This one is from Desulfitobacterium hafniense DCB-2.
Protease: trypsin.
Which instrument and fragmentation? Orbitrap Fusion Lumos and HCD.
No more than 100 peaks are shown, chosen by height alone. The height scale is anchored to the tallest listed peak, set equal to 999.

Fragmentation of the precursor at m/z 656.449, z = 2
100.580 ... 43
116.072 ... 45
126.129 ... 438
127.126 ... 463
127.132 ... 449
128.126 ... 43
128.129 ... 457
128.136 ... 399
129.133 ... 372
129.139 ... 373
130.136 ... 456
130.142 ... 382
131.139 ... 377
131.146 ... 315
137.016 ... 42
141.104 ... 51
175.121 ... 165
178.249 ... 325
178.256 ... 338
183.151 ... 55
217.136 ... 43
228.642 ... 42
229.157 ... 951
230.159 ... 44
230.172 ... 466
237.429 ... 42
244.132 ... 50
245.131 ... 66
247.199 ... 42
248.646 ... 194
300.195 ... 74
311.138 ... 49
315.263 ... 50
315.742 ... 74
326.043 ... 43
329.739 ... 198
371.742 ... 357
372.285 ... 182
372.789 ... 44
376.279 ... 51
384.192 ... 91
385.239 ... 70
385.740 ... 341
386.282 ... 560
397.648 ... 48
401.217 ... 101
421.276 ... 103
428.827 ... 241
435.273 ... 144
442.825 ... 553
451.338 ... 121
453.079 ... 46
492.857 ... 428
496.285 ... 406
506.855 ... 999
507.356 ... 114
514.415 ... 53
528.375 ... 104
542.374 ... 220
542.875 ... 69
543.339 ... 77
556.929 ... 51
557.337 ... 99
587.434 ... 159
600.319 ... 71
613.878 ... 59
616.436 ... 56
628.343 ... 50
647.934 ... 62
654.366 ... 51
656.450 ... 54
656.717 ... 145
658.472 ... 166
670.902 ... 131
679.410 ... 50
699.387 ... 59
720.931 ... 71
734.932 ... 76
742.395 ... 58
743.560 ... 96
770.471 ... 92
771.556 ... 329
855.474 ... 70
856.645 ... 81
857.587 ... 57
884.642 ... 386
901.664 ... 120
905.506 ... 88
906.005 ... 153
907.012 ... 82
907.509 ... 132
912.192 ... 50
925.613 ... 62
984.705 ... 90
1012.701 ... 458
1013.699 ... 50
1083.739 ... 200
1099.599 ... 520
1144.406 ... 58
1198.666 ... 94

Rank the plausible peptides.
(+229.16)-K(+229.16)ALLQAPL
How sure: 0.95

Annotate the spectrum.
b5^2 at 506.855 | y2 at 229.157 | b4^2 at 442.825 | cleaved tag at 230.172 | tag reporter at 127.126 | b5 at 1012.701 | tag reporter at 128.129 | tag reporter at 130.136 | tag reporter at 127.132 | tag reporter at 126.129 | tag reporter at 128.136 | b4 at 884.642 | tag reporter at 130.142 | tag reporter at 131.139 | tag reporter at 129.139 | tag reporter at 129.133 | b3 at 771.556 | tag reporter at 131.146 | b6^2 at 542.374 | b6 at 1083.739 | b2 at 658.472 | b1 at 587.434 | b5^2 13C at 507.356 | a3 at 743.560 | a5 at 984.705 | a4 at 856.645 | y3 at 300.195 | b6^2 13C at 542.875 | precursor-NH3^2 at 647.934 | precursor^2 at 656.450 | b5 13C at 1013.699 | y2 13C at 230.159 | tag reporter at 128.126